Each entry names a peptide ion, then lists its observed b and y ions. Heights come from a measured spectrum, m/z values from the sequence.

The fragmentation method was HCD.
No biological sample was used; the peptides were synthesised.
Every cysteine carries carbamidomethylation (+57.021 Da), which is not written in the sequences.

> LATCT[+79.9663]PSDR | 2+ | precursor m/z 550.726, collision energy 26
    175.1190, 7% <y1>
    185.1284, 33% <b2>
    286.1761, 13% <b3>
    290.1459, 3% <y2>
    377.1779, 2% <y3>
    408.1413, 14% <y6(2+)>
    446.2068, 2% <b4>
    458.6652, 100% <y7(2+)>
    474.2307, 52% <y4>
    494.1837, 19% <y8(2+)>
    655.2447, 10% <y5>
    815.2753, 22% <y6>
    916.3230, 56% <y7>
    926.3325, 2% <b8>
    987.3602, 18% <y8>

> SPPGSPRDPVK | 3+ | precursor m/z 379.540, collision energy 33
    147.1128, 97% <y1>
    185.0921, 73% <b2>
    246.1812, 27% <y2>
    339.1663, 3% <b4>
    340.1797, 4% <b7(2+)>
    343.2340, 100% <y3>
    356.2110, 1% <y6(2+)>
    397.6932, 11% <b8(2+)>
    399.7271, 3% <y7(2+)>
    428.2378, 9% <y8(2+)>
    458.2609, 4% <y4>
    476.7642, 49% <y9(2+)>
    614.3621, 3% <y5>
    711.4148, 39% <y6>
    794.3792, 10% <b8>
    798.4468, 20% <y7>
    855.4683, 74% <y8>
    952.5211, 4% <y9>

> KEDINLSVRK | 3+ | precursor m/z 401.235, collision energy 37
    147.1128, 5% <y1>
    201.6448, 1% <y3(2+)>
    245.1608, 5% <y4(2+)>
    258.1448, 9% <b2>
    301.7029, 2% <y5(2+)>
    303.2139, 11% <y2>
    373.1718, 30% <b3>
    402.2823, 30% <y3>
    486.2558, 14% <b4>
    489.3144, 100% <y4>
    600.2988, 7% <b5>
    602.3984, 22% <y5>
    716.4413, 10% <y6>

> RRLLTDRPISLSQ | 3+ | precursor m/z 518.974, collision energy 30
    147.0764, 100% <y1>
    234.1084, 60% <y2>
    378.2298, 80% <b6(2+)>
    661.4068, 40% <b11(2+)>

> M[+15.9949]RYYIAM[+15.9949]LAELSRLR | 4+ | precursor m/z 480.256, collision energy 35
    175.1190, 29% <y1>
    234.1072, 1% <b3(2+)>
    288.2030, 5% <y2>
    304.1438, 5% <b2>
    315.6389, 4% <b4(2+)>
    322.7137, 12% <y5(2+)>
    368.8780, 2% <y9(3+)>
    372.1809, 2% <b5(2+)>
    387.2350, 10% <y6(2+)>
    407.6995, 4% <b6(2+)>
    422.7536, 59% <y7(2+)>
    467.2071, 24% <b3>
    479.2956, 100% <y8(2+)>
    531.3362, 4% <y4>
    552.8134, 48% <y9(2+)>
    588.3319, 46% <y10(2+)>
    630.2704, 81% <b4>
    644.4202, 2% <y5>
    644.8739, 2% <y11(2+)>
    743.3545, 27% <b5>
    773.4628, 2% <y6>
    814.3916, 15% <b6>
    844.4999, 2% <y7>
    961.4270, 2% <b7>

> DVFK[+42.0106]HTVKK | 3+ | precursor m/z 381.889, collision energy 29
    147.1128, 32% <y1>
    215.1026, 14% <b2>
    275.2078, 17% <y2>
    306.6950, 7% <y5(2+)>
    374.2762, 8% <y3>
    391.7478, 31% <y6(2+)>
    465.2820, 100% <y7(2+)>
    475.3239, 17% <y4>
    514.8162, 4% <y8(2+)>
    612.3828, 46% <y5>
    782.4883, 10% <y6>

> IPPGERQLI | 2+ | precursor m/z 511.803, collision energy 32
    132.1019, 5% <y1>
    211.1441, 10% <b2>
    389.7140, 3% <b7(2+)>
    406.7349, 23% <y7(2+)>
    446.2560, 1% <b8(2+)>
    455.2613, 81% <y8(2+)>
    529.3456, 2% <y4>
    715.4097, 9% <y6>
    812.4625, 100% <y7>
    909.5153, 6% <y8>

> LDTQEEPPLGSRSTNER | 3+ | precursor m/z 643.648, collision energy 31
    175.1190, 5% <y1>
    229.1183, 11% <b2>
    330.1660, 2% <b3>
    453.7230, 3% <y8(2+)>
    558.7914, 7% <y10(2+)>
    587.2672, 2% <b5>
    606.2842, 2% <y5>
    607.3178, 100% <y11(2+)>
    671.8391, 27% <y12(2+)>
    736.3604, 46% <y13(2+)>
    800.3897, 12% <y14(2+)>
    850.9136, 12% <y15(2+)>
    908.4270, 10% <y16(2+)>